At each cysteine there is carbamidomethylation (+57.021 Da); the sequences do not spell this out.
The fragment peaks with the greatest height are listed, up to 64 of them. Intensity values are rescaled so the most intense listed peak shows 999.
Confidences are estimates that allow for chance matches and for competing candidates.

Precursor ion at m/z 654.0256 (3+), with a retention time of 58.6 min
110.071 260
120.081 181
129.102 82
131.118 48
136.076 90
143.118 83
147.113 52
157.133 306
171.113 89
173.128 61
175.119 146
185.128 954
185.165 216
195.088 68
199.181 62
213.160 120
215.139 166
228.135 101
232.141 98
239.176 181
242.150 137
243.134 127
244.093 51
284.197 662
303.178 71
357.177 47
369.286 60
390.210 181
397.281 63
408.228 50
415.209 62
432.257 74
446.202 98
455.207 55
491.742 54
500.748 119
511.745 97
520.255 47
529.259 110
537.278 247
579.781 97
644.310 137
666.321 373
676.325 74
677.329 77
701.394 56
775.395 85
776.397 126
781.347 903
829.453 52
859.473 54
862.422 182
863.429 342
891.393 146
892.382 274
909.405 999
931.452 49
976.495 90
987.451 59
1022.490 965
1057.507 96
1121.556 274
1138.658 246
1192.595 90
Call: LEINSQHPVIQGINELR
Estimated probability: 70%
Alternatives: none of these (30%)
Neutral mass: 1959.055 Da
Annotated peaks:
110.071 260 immonium H
120.081 181 ?
129.102 82 ?
131.118 48 ?
136.076 90 ?
143.118 83 ?
147.113 52 ?
157.133 306 ?
171.113 89 ?
173.128 61 ?
175.119 146 y1
185.128 954 ?
185.165 216 ?
195.088 68 ?
199.181 62 ?
213.160 120 ?
215.139 166 a2
228.135 101 ?
232.141 98 ?
239.176 181 ?
242.150 137 ?
243.134 127 b2
244.093 51 ?
284.197 662 ?
303.178 71 ?
357.177 47 ?
369.286 60 ?
390.210 181 ?
397.281 63 ?
408.228 50 ?
415.209 62 ?
432.257 74 ?
446.202 98 ?
455.207 55 ?
491.742 54 ?
500.748 119 ?
511.745 97 ?
520.255 47 ?
529.259 110 ?
537.278 247 ?
579.781 97 ?
644.310 137 ?
666.321 373 ?
676.325 74 ?
677.329 77 ?
701.394 56 y6
775.395 85 ?
776.397 126 ?
781.347 903 ?
829.453 52 y7
859.473 54 y15++
862.422 182 ?
863.429 342 ?
891.393 146 ?
892.382 274 ?
909.405 999 ?
931.452 49 ?
976.495 90 ?
987.451 59 ?
1022.490 965 ?
1057.507 96 ?
1121.556 274 ?
1138.658 246 y10
1192.595 90 ?

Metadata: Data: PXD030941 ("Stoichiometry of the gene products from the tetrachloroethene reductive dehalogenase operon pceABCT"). This sample is of Dehalobacter restrictus origin. Proteins were proteolysed with trypsin. Fragment spectra were generated by HCD and measured on Orbitrap Exploris 480.